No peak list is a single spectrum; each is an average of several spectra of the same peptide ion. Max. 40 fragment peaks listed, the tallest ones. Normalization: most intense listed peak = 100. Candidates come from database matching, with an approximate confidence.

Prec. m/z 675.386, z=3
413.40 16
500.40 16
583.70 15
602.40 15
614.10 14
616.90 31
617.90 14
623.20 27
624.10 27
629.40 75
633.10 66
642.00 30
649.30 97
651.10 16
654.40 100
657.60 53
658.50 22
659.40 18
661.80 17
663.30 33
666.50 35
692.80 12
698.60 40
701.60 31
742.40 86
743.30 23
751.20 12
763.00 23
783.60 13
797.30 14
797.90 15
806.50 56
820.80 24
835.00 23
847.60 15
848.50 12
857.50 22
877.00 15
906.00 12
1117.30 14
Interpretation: VLVTPISPLQSFLEDPLR, probable, 90%
Calculated mass: 2023.1354 Da | Intensity explained: 41% | From protein: tRNA nucleotidyltransferase cca2 (cca2, Q9Y7U9) | Residues: 178-195 | Protein's organism: Schizosaccharomyces pombe | Stretches of unproven order: V1-T4, P5-I6, S7-F12, P16-R18
Ions assigned: b4 = 413.40; y4 = 500.40; y5 = 629.40; b12-H2O++ = 633.10; b12++ = 642.00; b13++ = 698.60; y12++ = 701.60; y6 = 742.40; y6 isotope = 743.30; b14++ = 763.00; y14++ = 806.50; b15++ = 820.80

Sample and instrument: The sample material stems from Schizosaccharomyces pombe. The fragmentation method was CID. MS2 resolution: low (0.5 m/z tolerance).